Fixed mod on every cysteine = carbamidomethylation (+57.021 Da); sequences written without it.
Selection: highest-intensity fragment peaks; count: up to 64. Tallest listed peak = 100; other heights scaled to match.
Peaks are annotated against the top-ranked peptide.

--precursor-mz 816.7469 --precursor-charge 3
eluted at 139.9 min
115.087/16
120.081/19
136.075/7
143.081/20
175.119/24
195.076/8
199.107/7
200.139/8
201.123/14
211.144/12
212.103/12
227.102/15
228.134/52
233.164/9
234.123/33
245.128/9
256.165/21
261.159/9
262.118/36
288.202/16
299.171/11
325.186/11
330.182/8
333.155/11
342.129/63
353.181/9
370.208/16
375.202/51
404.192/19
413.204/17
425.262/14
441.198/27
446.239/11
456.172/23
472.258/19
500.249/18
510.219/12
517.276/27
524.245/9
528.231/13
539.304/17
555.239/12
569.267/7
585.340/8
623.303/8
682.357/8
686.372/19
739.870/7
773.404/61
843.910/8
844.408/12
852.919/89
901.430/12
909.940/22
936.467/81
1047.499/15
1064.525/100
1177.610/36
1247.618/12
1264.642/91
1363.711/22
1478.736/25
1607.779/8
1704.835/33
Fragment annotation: 175.119 is y1 +R; 288.202 is y2 +I; 425.262 is y3 +H; 539.304 is y4 +N; 686.372 is y5 +F; 773.404 is y6 +S; 936.467 is y7 +Y; 1064.525 is y8 +Q; 1177.610 is y9 +I; 1264.642 is y10 +S; 1363.711 is y11 +V; 682.357 is y11^2; 1478.736 is y12 +D; 739.870 is y12^2; 1607.779 is y13 +E; 1704.835 is y14 +P; 852.919 is y14^2; 909.940 is y15^2 +N; 143.081 is b2 +AA; 256.165 is b3 +I; 370.208 is b4 +N; 517.276 is b5 +F; 1047.499 is y8-17; 1247.618 is y10-17; 843.910 is y14-18^2; 844.408 is y14-17^2; 901.430 is y15-17^2; 353.181 is b4-17; 500.249 is b5-17; 115.087 is a2; 199.107 is int(PE-28); 200.139 is int(IN-28); 201.123 is int(SI); 212.103 is int(NP); 227.102 is int(PE); 228.134 is int(IN); 233.164 is int(FL-28); 234.123 is int(NF-28); 261.159 is int(FL); 262.118 is int(NF); 299.171 is int(AIN); 325.186 is int(LNP); 342.129 is int(PED); 375.202 is int(INF); 441.198 is int(PEDV); 446.239 is int(AINF); 456.172 is int(NPED); 528.231 is int(PEDVS); 120.081 is imm. F; 136.075 is imm. Y
Rank 1: AAINFLNPEDVSIQYSFNHIR - very strong
Chemical formula: C111H166N30O33; Precursor error: -1.8 ppm; Matched intensity: 89%; Order not shown by the fragments: none

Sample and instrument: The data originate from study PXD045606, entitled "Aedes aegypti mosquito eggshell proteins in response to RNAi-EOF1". organism=Aedes aegypti aegypti. Eggshells enriched by Dounce homogenization and filtration, extracted in 6 M guanidine HCl, ethanol precipitated, run 1 cm into SDS-PAGE gel, in-gel trypsin/LysC digestion, Q Exactive Plus nanoESI LC-MS/MS. Conditions of this sample: material: eggshell from mature ovarian follicles; extract: 6 M guanidine hydrochloride extraction, gel band; time: 4 days after blood meal. Enzyme used for proteolysis: trypsin. MS instrument: Q Exactive Plus.